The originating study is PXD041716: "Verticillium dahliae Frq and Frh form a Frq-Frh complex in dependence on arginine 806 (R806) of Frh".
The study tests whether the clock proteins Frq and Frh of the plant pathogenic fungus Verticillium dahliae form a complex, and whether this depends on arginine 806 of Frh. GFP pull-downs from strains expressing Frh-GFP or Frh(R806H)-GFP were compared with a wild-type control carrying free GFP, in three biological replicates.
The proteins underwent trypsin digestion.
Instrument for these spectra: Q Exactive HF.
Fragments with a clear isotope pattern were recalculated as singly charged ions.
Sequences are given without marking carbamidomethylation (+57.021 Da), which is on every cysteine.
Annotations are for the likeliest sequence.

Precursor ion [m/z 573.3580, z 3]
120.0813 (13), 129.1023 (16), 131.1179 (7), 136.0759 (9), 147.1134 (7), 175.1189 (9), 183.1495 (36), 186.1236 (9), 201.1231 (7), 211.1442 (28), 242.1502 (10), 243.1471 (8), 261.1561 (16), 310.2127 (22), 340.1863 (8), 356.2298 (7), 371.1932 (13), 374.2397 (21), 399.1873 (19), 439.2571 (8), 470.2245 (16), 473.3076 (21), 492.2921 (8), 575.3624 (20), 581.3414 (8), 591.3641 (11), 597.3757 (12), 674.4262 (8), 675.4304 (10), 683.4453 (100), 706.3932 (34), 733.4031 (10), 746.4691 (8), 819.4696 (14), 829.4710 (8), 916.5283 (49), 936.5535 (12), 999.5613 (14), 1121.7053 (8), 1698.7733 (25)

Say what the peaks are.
[(129.1023, "y1-H2O"), (147.1134, "y1"), (186.1236, "y2-H2O"), (242.1502, "b2"), (243.1471, "y3-H2O"), (261.1561, "y3"), (310.2127, "int VPI"), (340.1863, "int PLE"), (356.2298, "y4-H2O"), (374.2397, "y4"), (439.2571, "int PLEV"), (473.3076, "y5"), (597.3757, "b5"), (683.4453, "y7"), (936.5535, "b8"), (1121.7053, "y11")]

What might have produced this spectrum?
LQNKLPLEVPIVIGGK
Match probability: 0.99

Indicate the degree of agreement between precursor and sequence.
The calculated m/z comes out at 573.3573, for an error of +1.2 ppm.

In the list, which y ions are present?
y1, y3, y4, y5, y7 and y11.

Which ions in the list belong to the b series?
b2, b5 and b8.